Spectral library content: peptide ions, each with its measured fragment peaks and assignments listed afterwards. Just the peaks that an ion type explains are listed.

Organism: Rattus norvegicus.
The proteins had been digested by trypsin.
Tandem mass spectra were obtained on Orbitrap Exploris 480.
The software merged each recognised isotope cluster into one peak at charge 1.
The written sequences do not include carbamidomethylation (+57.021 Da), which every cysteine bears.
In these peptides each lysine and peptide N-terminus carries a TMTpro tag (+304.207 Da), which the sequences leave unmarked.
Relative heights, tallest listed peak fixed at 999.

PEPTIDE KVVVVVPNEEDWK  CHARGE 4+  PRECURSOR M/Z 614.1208
159.091 219 <W immonium>, 212.102 147 <PN internal>, 305.214 84 <cleaved tag>, 341.144 155 <PNE internal>, 369.260 51 <b1++>, 418.795 152 <b2++>, 451.318 613 <y1>, 585.214 30 <PNEED internal>, 637.398 117 <y2>, 752.424 40 <y3>,
935.650 282 <b3>, 1034.719 689 <b4>, 1133.787 999 <b5>, 1232.856 499 <b6>
Confidence in the match: confident

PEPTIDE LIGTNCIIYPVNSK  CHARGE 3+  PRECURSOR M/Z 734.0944
136.076 253 <Y immonium>, 169.134 232 <PV-CO internal>, 197.128 46 <PV internal>, 305.214 59 <cleaved tag>, 418.298 178 <b1>, 451.319 119 <y1>, 531.383 149 <b2>, 538.353 116 <y2>, 588.405 126 <b3>, 652.394 540 <y3>,
689.451 128 <b4>, 751.463 161 <y4>, 803.493 198 <b5>, 848.515 531 <y5>, 963.524 999 <b6>, 1076.608 246 <b7>, 1189.687 68 <b8>
Confidence in the match: confident

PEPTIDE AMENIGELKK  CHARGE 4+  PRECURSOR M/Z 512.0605
305.214 198 <cleaved tag>, 376.250 468 <b1>, 451.319 495 <y1>, 498.856 159 <y3++>, 499.357 196 <y3++ M+1>, 507.290 381 <b2>, 636.333 363 <b3>, 750.374 889 <b4>, 883.620 463 <y2>, 903.458 50 <b6-NH3>,
1182.767 999 <y5>
Confidence in the match: confident